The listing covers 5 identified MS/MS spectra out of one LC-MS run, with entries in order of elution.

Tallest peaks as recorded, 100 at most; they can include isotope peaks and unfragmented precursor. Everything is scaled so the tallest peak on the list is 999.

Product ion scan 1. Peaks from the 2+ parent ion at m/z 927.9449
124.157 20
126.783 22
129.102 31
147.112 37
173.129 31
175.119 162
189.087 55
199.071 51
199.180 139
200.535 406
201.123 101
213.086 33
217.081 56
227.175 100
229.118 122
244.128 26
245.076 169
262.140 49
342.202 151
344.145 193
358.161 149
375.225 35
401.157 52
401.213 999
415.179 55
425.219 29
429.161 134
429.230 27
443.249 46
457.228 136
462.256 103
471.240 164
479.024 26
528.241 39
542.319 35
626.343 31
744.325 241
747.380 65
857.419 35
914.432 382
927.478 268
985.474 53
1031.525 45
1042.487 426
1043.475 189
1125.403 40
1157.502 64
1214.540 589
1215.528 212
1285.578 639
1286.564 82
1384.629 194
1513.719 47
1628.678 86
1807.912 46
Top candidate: ILDEVAGDGAGLGGNDPER (almost certain, 99%)
Precursor mass error: -0.2 ppm | Protein match: Microtubule-actin cross-linking factor 1 isoform X1 (LOC408779, A0A7M7MKD6) | Protein positions: 7245-7263 | Neutral mass: 1853.875 Da
Peak assignments: y1 (175.119); y3 (401.213); y7 (744.325); y8 (857.419); y9 (914.432); y10 (985.474); y11 (1042.487); y12 (1157.502); y13 (1214.540); y14 (1285.578); y15 (1384.629); b2 (227.175); b3 (342.202); b4 (471.240); a2 (199.180); a4 (443.249); int LD-CO (201.123); int DP (213.086); int DE-CO (217.081); int LD (229.118); int DE (245.076); int DEV (344.145); int LDE (358.161); int DEVA (415.179); int LDEV (457.228)

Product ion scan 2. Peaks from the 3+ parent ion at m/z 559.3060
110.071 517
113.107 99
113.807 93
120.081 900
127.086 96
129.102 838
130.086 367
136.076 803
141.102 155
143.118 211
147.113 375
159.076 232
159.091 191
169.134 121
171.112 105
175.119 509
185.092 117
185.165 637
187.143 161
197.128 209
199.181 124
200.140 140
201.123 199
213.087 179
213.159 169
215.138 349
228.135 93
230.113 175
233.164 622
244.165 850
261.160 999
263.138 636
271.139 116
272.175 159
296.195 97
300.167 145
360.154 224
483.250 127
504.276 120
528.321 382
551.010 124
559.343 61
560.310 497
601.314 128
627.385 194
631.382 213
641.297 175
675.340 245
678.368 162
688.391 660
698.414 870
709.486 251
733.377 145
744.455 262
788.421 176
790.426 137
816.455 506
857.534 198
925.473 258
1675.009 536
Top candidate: SAASYTLGNIAVGNLPK (highly likely, 90%)
Precursor mass error: +1.2 ppm | Neutral mass: 1674.896 Da
Peak assignments: y1 (147.113); y2 (244.165); y6 (627.385); y7 (698.414); b2 (159.076); b3 (230.113); y1-H2O (129.102); y1-NH3 (130.086); int AVG (228.135); int VGN (271.139); Imm-Y (136.076)

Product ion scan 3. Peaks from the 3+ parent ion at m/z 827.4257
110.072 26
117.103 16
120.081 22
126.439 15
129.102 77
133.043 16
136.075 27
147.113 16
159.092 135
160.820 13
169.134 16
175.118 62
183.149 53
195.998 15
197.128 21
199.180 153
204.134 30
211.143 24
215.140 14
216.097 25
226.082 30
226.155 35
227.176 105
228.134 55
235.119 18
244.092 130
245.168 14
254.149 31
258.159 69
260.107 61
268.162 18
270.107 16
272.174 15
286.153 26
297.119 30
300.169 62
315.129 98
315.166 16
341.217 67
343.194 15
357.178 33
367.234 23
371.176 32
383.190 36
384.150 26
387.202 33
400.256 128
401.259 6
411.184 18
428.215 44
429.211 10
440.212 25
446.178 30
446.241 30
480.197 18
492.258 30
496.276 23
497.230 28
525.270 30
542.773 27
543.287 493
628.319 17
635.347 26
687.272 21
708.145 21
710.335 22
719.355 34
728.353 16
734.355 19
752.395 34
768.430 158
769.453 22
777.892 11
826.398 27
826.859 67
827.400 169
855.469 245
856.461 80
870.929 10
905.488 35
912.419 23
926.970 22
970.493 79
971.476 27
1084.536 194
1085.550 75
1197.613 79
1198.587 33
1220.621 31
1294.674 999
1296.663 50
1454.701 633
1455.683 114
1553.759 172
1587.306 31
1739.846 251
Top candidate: LLNEASLWVC(cam)PINDSPKPPSSR (almost certain, 99%)
Precursor mass error: +0.9 ppm | Protein match: 6-phosphogluconolactonase (551785, A0A7M7TFR9) | Protein positions: 153-174 | Neutral mass: 2479.255 Da
Peak assignments: y1 (175.118); y4 (446.241); y5 (543.287); y7 (768.430); y8 (855.469); y9 (970.493); y10 (1084.536); y10^2 (542.773); y11 (1197.613); y12 (1294.674); y13 (1454.701); y14 (1553.759); y15 (1739.846); y16^2 (926.970); b2 (227.176); b3 (341.217); y4-NH3 (429.211); y5-H2O (525.270); a2 (199.180); int PI-CO (183.149); int PI (211.143); int NE-CO (216.097); int NE-H2O (226.082); int PK (226.155); int LN (228.134); int NE (244.092); int WV-CO (258.159); int VC(cam) (260.107); int LW-CO (272.174); int WV (286.153); int NEA-H2O (297.119); int LW (300.169); int NEA (315.129); int LNE (357.178); int C(cam)PI (371.176); int SLW (387.202); int LNEA (428.215); int PIND (440.212); Imm-C(cam) (133.043); Imm-W (159.092)

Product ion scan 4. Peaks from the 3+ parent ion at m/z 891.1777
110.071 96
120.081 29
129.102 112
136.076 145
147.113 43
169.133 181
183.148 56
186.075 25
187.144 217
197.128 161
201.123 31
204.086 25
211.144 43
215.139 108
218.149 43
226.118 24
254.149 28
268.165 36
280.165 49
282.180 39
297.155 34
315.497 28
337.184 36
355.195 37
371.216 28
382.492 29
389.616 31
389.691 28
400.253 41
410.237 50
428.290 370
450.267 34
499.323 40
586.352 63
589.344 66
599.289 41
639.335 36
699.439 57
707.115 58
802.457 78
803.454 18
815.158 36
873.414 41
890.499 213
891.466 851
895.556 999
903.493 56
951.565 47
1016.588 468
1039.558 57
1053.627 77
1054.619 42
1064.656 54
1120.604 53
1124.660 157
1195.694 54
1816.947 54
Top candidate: TIAAAPVAHALPLSYAASAPVISAPIAK (highly likely, 90%)
Precursor mass error: +0.1 ppm | Protein match: Cuticular protein 2 precursor (727197, A0A7M6UN72) | Protein positions: 158-185 | Neutral mass: 2670.511 Da
Peak assignments: y1 (147.113); y2 (218.149); y4 (428.290); y5 (499.323); y6 (586.352); y7 (699.439); y9 (895.556); y11 (1053.627); y12 (1124.660); y13 (1195.694); b2 (215.139); b10 (903.493); b11 (1016.588); y1-H2O (129.102); y2-NH3 (201.123); y13-H2O^2 (589.344); b2-H2O (197.128); b3-H2O (268.165); b5-H2O (410.237); a2 (187.144); int LP-CO (183.148); int LP (211.144); int ALP (282.180); int SAPV (355.195); Imm-H (110.071); Imm-Y (136.076)

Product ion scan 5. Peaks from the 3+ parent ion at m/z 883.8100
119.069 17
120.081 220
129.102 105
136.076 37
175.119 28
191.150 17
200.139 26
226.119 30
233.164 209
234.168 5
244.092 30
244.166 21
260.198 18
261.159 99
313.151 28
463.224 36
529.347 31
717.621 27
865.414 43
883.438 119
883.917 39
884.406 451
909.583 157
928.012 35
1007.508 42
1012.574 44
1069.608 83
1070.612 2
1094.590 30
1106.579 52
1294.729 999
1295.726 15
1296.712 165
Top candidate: FLSDYGLTSATAKPQC(cam)PALVGLAIR (highly likely, 90%)
Precursor mass error: +3.2 ppm | Protein match: Elongin-B (551511, A0A7M7TFQ0) | Protein positions: 57-81 | Neutral mass: 2648.408 Da
Peak assignments: y1 (175.119); y5 (529.347); y9 (909.583); y10 (1069.608); y12 (1294.729); y20^2 (1012.574); b2 (261.159); b4 (463.224); a2 (233.164); int AK (200.139); int PQ (226.119); Imm-F (120.081); Imm-Y (136.076); a2 isotope (234.168); y10 isotope (1070.612); y12 isotope (1295.726)

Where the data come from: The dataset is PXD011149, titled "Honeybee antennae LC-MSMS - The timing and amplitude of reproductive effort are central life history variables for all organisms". Species sampled: Apis mellifera. The digestion used trypsin. Data were collected on Q Exactive.